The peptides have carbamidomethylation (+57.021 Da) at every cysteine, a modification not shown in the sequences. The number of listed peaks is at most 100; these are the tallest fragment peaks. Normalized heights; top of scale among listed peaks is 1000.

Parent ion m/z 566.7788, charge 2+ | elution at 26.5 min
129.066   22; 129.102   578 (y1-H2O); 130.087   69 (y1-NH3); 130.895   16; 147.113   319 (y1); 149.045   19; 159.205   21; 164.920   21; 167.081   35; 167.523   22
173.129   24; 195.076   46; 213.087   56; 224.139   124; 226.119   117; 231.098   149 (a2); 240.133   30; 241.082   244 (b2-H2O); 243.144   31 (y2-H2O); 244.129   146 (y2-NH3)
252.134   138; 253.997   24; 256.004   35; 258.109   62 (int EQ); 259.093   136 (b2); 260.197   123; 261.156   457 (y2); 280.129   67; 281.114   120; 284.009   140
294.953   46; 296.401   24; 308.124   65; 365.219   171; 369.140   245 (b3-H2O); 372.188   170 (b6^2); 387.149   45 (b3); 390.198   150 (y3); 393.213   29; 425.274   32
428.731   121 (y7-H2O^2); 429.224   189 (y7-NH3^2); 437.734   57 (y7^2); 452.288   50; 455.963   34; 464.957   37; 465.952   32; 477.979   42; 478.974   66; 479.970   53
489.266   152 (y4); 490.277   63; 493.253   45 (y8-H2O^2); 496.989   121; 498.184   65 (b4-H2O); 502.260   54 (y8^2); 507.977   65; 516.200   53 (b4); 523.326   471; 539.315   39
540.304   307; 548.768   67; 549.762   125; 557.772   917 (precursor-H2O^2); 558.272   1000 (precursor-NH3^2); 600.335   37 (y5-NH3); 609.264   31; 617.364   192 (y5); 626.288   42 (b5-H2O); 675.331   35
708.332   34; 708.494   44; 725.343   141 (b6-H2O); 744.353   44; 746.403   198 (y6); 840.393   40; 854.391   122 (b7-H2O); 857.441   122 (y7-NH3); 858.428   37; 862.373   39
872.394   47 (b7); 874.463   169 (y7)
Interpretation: EEQEKVENK - high
Precursor error: +2.0 ppm | Bond coverage: 8 of 8 | Species: Homo sapiens | Neutral mass: 1131.543 Da | Residues the ladder does not order: none

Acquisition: Biological source: Homo sapiens. Fragmentation mode: HCD.